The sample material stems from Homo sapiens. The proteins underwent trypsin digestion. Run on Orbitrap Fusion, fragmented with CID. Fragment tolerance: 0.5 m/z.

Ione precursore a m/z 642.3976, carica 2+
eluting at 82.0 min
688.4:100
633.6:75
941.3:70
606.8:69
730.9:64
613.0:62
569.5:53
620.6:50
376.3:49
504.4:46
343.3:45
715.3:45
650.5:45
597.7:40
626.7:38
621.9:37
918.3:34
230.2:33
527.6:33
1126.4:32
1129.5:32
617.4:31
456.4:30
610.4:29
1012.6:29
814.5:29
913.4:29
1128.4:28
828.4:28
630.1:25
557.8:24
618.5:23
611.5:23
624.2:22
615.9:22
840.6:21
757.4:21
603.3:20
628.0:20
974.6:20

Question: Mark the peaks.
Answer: 569.5 y(5), 840.6 y(8), 941.3 y(9), 343.3 b(1), 715.3 b(5), 814.5 b(6), 913.4 b(7), 1012.6 b(8), 633.6 prec-H2O(2+)

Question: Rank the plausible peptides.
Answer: [+229.1629]-LTAAEVVVPR
Confidence: 0.99

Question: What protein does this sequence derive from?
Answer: Insulin-like growth factor 2 mRNA-binding protein 1 (IGF2BP1, Q9NZI8), residues 516 to 525.

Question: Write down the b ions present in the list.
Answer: b1, b5, b6, b7 and b8.